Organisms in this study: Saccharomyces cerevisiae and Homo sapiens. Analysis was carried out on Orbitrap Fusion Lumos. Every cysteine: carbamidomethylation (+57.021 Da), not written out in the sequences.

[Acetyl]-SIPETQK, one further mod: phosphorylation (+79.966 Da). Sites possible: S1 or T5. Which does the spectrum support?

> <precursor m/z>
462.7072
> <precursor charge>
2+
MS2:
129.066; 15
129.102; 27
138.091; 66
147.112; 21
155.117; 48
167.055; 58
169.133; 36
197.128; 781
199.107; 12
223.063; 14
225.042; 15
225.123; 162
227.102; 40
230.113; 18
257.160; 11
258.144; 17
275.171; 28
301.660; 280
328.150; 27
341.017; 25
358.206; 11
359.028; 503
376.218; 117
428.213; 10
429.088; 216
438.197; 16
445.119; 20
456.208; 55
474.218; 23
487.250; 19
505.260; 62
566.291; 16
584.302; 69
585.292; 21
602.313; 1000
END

Modification site S1, peptide [Acetyl]-S[Phospho]IPETQK. The observation of y5++ at 301.660, y3 at 376.218 and y5 at 602.313 is consistent with S1 and inconsistent with T5.

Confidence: 99%
Annotation: {"602.313": "y5", "301.660": "y5++", "225.123": "b2-H3PO4", "376.218": "y3", "584.302": "y5-H2O", "505.260": "y4", "456.208": "internal PETQ", "227.102": "internal PE", "275.171": "y2", "328.150": "internal PET", "129.102": "y1-H2O", "147.112": "y1", "585.292": "y5-NH3", "487.250": "y4-H2O", "230.113": "internal TQ", "258.144": "y2-NH3", "199.107": "internal PE-CO", "257.160": "y2-H2O", "358.206": "y3-H2O"}